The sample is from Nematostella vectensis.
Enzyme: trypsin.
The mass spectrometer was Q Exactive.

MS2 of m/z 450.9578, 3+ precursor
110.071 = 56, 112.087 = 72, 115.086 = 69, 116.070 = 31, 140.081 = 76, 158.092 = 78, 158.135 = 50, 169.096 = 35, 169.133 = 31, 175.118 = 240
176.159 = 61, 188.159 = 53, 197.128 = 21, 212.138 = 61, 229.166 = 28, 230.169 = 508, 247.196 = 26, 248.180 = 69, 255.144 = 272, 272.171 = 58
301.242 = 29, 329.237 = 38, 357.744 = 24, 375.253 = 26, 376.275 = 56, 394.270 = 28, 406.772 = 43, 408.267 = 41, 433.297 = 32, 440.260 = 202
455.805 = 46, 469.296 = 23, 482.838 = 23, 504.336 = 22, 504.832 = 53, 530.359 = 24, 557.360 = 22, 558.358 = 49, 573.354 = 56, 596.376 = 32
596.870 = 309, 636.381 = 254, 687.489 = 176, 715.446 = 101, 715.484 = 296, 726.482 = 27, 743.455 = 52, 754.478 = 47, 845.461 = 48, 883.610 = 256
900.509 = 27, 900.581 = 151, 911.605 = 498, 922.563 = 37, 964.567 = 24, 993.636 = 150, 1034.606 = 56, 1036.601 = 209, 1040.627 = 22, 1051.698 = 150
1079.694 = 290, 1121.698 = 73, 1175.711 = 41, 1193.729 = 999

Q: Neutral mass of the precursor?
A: 1349.852 Da; that is (m/z − 1.00728) times 3.

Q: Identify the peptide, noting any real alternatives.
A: [TMT6plex]-QK[TMT6plex]PVPAPR
Reliability: very strong
Other candidates: none

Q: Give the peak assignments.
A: y1 = 175.118, y2 = 272.171, y4 = 440.260, y6 = 636.381, y7 = 993.636, b2 = 715.484, b3^2+ = 406.772, b4 = 911.605, b5^2+ = 504.832, b6 = 1079.694, y1-NH3 = 158.092, y2-NH3 = 255.144, a2 = 687.489, a4 = 883.610, a6 = 1051.698, immonium R-NH3 = 112.087, cleaved tag = 230.169